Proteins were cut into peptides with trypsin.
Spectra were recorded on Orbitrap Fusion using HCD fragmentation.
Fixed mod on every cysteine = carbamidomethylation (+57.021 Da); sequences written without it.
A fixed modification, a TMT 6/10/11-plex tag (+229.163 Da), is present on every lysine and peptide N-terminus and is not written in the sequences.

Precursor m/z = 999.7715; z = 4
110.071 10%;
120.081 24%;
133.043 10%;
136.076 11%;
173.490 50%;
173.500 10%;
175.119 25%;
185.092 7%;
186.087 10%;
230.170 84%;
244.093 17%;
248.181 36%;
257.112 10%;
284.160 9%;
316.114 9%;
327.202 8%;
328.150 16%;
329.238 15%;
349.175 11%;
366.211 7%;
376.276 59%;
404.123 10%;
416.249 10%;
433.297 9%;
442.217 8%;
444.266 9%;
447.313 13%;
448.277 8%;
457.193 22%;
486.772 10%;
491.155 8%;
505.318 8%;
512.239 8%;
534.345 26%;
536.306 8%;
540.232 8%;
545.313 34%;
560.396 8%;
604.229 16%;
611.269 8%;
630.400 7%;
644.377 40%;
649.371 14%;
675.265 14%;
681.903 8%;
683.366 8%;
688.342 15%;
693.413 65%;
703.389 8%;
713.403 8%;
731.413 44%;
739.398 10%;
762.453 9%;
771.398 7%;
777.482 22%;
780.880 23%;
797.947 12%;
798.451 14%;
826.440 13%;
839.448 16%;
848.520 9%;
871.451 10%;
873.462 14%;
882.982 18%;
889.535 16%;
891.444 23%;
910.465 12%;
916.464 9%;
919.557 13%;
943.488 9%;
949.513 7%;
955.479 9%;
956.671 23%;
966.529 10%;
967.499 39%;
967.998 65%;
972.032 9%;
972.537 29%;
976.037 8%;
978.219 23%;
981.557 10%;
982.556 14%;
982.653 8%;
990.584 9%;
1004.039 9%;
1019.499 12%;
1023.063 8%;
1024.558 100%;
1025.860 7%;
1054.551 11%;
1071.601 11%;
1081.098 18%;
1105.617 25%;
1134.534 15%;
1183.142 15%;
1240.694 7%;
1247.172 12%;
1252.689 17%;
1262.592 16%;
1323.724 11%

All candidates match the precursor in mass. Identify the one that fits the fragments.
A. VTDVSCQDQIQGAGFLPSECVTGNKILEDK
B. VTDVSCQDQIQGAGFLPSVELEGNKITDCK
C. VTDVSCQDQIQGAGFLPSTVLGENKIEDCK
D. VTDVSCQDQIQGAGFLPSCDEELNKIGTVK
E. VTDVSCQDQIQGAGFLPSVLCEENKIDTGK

E = VTDVSCQDQIQGAGFLPSVLCEENKIDTGK. How many b and y ions does each candidate match? 15 for A, 17 for B, 16 for C, 15 for D and 21 for E.

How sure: confident, 99%
Assigned peaks: {"Imm-F": 120.081, "Imm-C(cam)": 133.043, "GAG internal": 186.087, "intact tag": 230.170, "PSV internal": 284.160, "b1": 329.238, "y1": 376.276, "CQD internal": 404.123, "y2": 433.297, "SCQD internal": 491.155, "y3": 534.345, "b3": 545.313, "b4": 644.377, "y4": 649.371, "y8^2": 681.903, "b5-18": 713.403, "b5": 731.413, "y5": 762.453, "y10^2": 826.440, "y11^2": 882.982, "b6": 891.444, "y13^2": 976.037, "b7": 1019.499, "y14^2": 1024.558, "y15^2": 1081.098, "b8": 1134.534, "y17^2": 1183.142, "y19^2": 1247.172, "b9": 1262.592}